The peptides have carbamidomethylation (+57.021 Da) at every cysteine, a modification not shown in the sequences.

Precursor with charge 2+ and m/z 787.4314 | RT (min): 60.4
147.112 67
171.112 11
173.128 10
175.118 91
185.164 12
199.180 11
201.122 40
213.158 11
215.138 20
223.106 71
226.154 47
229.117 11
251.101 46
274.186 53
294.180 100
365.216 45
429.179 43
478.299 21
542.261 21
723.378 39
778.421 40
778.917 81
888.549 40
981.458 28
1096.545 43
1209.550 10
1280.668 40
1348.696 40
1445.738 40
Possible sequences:
1) KPSEDEPLSILAFK	99%
Formula: C72H116N16O23; Calculated mass: 1572.8399 Da; Matched intensity: 61%; Cleavages seen: 7 of 13; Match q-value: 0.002; Measured neutral mass: 1572.848 Da
Labelled peaks: 147.112 = y1 | 173.128 = LS-CO internal | 201.122 = LS internal | 226.154 = b2 | 294.180 = y2 | 365.216 = y3 | 478.299 = y4 | 723.378 = y13(2+) | 778.421 = precursor-H2O(2+) | 778.917 = precursor-NH3(2+) | 888.549 = y8 | 1096.545 = b10 | 1280.668 = b12 | 1348.696 = y12 | 1445.738 = y13

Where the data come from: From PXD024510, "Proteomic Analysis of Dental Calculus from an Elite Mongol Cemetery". Dental calculus demineralised and proteins extracted by SP3 modified for calculus, trypsin digestion; nanoLC on C18 HSS T3 column, Q Exactive or Q Exactive HF, data-dependent top-12 HCD. Recorded for this sample: organism: Homo sapiens; material: dental calculus (archaeological); extract: SP3 protein extraction, trypsin digest. Protease for the digest: trypsin.